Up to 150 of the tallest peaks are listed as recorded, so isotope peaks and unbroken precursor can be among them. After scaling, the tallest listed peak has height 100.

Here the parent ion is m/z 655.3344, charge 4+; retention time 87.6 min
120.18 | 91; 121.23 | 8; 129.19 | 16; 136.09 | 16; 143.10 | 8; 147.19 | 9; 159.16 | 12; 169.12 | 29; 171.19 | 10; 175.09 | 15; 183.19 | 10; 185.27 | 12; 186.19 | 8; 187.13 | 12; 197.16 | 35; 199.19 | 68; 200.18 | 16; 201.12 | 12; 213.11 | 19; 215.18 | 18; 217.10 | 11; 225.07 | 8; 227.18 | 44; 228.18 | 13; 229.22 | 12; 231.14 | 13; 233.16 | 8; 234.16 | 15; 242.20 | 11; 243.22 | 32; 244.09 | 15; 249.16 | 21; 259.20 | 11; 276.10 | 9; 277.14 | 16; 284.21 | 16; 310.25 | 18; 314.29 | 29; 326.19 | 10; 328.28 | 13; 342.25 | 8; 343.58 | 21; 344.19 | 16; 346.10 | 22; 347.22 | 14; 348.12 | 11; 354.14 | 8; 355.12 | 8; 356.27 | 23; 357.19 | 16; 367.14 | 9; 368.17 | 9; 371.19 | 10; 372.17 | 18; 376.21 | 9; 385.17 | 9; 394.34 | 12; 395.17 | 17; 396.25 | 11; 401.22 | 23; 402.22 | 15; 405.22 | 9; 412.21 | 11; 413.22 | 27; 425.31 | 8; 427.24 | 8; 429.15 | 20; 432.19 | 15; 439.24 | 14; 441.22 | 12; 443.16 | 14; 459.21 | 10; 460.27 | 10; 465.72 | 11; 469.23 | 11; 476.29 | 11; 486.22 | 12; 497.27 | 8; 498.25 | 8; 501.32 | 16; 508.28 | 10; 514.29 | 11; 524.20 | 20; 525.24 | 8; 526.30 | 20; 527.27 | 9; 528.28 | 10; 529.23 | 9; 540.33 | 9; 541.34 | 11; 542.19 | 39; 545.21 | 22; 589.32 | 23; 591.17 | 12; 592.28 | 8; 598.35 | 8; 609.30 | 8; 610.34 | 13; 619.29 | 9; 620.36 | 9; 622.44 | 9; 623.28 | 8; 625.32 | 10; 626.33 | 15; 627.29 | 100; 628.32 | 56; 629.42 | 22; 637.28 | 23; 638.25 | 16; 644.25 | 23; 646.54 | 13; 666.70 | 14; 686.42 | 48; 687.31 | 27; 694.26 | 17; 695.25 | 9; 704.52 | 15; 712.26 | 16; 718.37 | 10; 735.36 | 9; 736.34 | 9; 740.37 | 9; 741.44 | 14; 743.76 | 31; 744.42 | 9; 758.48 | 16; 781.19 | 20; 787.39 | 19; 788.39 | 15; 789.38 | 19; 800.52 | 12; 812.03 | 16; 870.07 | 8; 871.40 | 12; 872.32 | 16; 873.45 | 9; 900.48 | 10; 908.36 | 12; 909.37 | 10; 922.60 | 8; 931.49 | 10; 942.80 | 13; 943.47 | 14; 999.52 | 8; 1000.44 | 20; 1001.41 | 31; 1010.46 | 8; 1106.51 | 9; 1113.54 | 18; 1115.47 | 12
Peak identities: 120.18 [immonium F]; 147.19 [y1]; 234.16 [y2]; 276.10 [a3]; 432.19 [b4]; 476.29 [y4]; 545.21 [b5]; 589.32 [y5]; 622.44 [y11++]; 627.29 [b6-NH3]; 644.25 [b6]; 718.37 [y6]; 743.76 [y13++]; 789.38 [y7]; 800.52 [y14++ or b14-H2O++]; 872.32 [b8]; 873.45 [b8 M+1]; 922.60 [y16-H2O++]; 931.49 [y16++]; 1001.41 [y9]; 1115.47 [y10]
Putative IDs:
#1 TSDQLVLDFINEKNPDAELELSK | almost certain
Modified residues: none
Cleavages seen: 15 of 22
Protein match: Virion structural protein (SPN3US_0141, G5DEN4)
Order not fixed by the main ion series: T1-Q4, F9-I10, N11-E12, P15-D16, E20-L21

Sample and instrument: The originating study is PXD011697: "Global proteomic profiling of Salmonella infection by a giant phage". The sample material stems from Salmonella phage SPN3US. Experimental condition: material: cells; medium: M9CA medium with glucose. enzyme=trypsin. These spectra were measured on Orbitrap Fusion Lumos. Fragment m/z values are accurate only to about 0.5.